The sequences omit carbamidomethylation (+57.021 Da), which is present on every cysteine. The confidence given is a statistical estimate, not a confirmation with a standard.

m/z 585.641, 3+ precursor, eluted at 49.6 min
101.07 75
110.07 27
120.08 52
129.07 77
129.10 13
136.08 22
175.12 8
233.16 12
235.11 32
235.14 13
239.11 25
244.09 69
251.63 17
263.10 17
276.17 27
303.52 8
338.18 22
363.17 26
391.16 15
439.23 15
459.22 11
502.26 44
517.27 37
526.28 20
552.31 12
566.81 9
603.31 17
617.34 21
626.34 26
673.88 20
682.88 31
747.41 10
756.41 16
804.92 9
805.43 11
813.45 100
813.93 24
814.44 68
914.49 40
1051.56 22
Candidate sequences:
1. GADFITVHTPLTPETR: firm
PTMs: none
Theoretical neutral mass: 1753.8999 Da
Share of listed intensity explained: 86%
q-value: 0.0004
Source protein: D-3-phosphoglycerate dehydrogenase (serA, A0ABT6TF53)
Protein positions: 195-210
Residues whose order the peaks leave open: G1-A2, T6-V7, P10-L11, P13-E14
Fragment matches:
813.45 → y7
129.07 → b2
101.07 → a2
244.09 → b3
120.08 → Imm-F
502.26 → y4
914.49 → y8
517.27 → y9-H2O^2
235.11 → internal DF-CO
682.88 → y12^2
110.07 → Imm-H
276.17 → y2
363.17 → a4
626.34 → y11^2
239.11 → internal HT
813.93 → y14^2
1051.56 → y9
338.18 → internal TVH
617.34 → y11-H2O^2
526.28 → y9^2
673.88 → y12-H2O^2
603.31 → y5
251.63 → y4^2
263.10 → internal DF
756.41 → y13^2
439.23 → internal TVHT
391.16 → b4
805.43 → y14-H2O^2 13C
747.41 → y13-H2O^2
804.92 → y14-H2O^2
566.81 → y10-H2O^2
175.12 → y1

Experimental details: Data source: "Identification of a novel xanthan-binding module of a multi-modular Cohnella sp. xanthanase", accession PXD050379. Source organism: Cohnella sp. The sample: strain: 56 VKM B-36720; genome: JAZDQE000000000; material: culture supernatant (secretome); extract: in-gel tryptic digest. Cleavage enzyme: trypsin. Tandem mass spectra were obtained on Q Exactive HF by means of HCD fragmentation.